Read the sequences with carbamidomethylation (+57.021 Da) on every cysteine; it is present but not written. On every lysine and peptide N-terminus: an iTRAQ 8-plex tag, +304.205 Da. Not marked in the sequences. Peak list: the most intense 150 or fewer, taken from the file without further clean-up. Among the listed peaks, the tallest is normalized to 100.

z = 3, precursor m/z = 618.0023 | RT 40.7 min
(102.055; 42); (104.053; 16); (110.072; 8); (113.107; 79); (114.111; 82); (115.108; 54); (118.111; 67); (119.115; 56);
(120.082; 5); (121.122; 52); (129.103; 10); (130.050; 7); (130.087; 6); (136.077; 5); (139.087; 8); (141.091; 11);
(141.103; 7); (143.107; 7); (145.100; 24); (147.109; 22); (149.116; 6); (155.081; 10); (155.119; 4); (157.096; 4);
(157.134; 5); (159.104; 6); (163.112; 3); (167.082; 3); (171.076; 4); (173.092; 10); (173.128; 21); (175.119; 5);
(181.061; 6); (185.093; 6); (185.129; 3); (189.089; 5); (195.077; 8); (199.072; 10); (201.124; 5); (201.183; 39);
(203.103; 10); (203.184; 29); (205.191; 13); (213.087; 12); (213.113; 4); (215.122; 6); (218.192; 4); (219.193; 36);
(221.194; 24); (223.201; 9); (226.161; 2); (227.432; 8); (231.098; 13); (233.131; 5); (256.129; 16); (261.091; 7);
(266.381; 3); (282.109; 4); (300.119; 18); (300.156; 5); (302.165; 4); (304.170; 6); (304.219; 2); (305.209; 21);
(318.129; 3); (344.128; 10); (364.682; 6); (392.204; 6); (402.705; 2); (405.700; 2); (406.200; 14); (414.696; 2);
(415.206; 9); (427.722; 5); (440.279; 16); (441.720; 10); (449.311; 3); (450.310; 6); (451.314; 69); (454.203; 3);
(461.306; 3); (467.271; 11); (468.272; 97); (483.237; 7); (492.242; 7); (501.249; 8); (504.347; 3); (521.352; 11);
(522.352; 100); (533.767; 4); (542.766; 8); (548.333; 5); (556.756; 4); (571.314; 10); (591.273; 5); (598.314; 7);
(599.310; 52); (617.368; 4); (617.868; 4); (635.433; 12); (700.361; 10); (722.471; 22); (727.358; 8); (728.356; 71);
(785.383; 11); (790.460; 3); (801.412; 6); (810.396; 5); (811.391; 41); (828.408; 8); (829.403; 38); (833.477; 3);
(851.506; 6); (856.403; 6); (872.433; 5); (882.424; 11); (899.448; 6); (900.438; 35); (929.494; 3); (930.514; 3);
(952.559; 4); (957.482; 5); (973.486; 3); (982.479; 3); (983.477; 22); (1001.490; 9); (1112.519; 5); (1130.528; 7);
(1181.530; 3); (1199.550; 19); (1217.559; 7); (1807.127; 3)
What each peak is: 102.055 (immonium E) | 104.053 (immonium M) | 113.107 (tag reporter) | 114.111 (tag reporter) | 115.108 (tag reporter) | 118.111 (tag reporter) | 119.115 (tag reporter) | 121.122 (tag reporter) | 136.077 (immonium Y) | 155.081 (int. TA-H2O) | 157.134 (int. LA-CO) | 173.092 (int. TA) | 173.128 (int. SL-CO) | 185.129 (int. LA) | 201.124 (int. SL) | 203.103 (int. ET-CO) | 213.087 (int. ET-H2O) | 226.161 (y1^2+) | 231.098 (int. ET) | 261.091 (int. ME) | 300.119 (int. TES-H2O) | 305.209 (intact tag) | 318.129 (int. TES) | 440.279 (a1) | 451.314 (y1) | 468.272 (b1) | 522.352 (y2) | 571.314 (a2) | 599.310 (b2) | 635.433 (y3) | 700.361 (a3) | 722.471 (y4) | 728.356 (b3) | 801.412 (a4) | 811.391 (b4-H2O) | 829.403 (b4) | 851.506 (y5) | 882.424 (b5-H2O) | 900.438 (b5) | 952.559 (y6) | 973.486 (a6) | 983.477 (b6-H2O) | 1001.490 (b6) | 1112.519 (b7-H2O) | 1130.528 (b7) | 1199.550 (b8-H2O) | 1217.559 (b8)
Putative peptide: YMETATESLAK
Chance of being right: 0.99
PTMs: only the fixed ones
Elemental formula: C67[13C]14H134N18[15N]2O26S
Theoretical neutral mass: 1850.9909 Da
Neutral mass: 1850.985 Da
Order not fixed by the main ion series: none

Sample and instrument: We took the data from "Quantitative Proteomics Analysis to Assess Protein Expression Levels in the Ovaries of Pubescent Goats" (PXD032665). Organism of origin: Capra hircus. Conditions of this sample: strain: Anhui white goat; material: ovary; itraq mix: prepubertal and pubertal ovaries. The proteins underwent trypsin digestion. Analysis was carried out on Q Exactive HF.